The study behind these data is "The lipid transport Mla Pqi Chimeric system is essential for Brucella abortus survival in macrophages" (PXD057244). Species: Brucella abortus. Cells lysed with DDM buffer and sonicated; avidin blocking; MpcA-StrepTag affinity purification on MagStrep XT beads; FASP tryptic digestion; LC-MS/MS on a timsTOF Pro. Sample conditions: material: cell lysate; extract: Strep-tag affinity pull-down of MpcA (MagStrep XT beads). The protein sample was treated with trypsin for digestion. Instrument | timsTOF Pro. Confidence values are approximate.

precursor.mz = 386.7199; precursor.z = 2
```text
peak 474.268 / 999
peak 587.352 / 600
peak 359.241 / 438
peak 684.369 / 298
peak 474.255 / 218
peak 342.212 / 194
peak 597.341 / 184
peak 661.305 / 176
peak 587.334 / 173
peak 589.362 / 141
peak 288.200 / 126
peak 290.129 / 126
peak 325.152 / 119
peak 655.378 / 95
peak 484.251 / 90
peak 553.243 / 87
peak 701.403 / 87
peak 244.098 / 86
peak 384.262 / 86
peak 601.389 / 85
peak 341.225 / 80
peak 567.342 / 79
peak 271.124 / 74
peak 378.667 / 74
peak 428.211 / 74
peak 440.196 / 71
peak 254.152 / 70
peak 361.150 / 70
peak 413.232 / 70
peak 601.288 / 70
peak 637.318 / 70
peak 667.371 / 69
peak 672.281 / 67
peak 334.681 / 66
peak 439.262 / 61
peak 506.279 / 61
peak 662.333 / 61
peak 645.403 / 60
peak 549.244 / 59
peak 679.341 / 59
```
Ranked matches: {"ANIDAIR": "very strong"}
PTMs: none
Formula: C32H57N11O11
Mass error: +1.7 ppm
Explained intensity: 46%
Cleavages seen: 4 of 6
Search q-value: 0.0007
Organism: Brucella abortus
Order not fixed by the main ion series: A1-N2, I6-R7
Peak assignments: y4 = 474.268, y5 = 587.352, y3 = 359.241, y6-NH3 = 684.369, y3-NH3 = 342.212, y2 = 288.200